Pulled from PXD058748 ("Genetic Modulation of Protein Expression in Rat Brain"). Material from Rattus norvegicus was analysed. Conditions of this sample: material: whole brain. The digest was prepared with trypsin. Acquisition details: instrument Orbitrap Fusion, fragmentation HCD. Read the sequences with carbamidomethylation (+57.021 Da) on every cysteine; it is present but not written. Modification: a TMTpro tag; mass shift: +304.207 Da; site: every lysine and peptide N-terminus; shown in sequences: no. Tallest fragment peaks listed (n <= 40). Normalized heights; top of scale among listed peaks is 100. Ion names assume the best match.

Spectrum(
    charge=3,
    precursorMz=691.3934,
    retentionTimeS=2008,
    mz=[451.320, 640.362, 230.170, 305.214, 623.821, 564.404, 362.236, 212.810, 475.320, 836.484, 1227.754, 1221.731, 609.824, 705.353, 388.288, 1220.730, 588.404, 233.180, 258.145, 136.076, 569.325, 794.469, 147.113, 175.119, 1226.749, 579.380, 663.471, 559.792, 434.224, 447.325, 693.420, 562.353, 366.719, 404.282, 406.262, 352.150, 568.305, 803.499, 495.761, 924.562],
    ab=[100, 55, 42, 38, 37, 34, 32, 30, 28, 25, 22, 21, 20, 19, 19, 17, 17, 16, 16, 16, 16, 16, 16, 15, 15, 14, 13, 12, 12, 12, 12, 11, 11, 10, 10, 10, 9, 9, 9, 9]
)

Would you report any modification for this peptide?
Modifications to report: none.

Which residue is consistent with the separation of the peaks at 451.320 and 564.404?
Observed 113.084, residue mass 113.084, matched to leucine or isoleucine (L/I).

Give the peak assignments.
451.32 = y1+ | 305.21 = whole tag | 623.82 = b8++ | 564.40 = y2+ | 705.35 = b9++ | 136.08 = Imm-Y | 663.47 = y3+ | 559.79 = b7++ | 366.72 = b4++ | 404.28 = b1+ | 495.76 = b6++

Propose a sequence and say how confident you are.
VRGDEEQQYVIK (99%)

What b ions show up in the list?
b1, b4, b6, b7, b8 and b9.

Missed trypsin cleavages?
Count: 1. Location: after R2.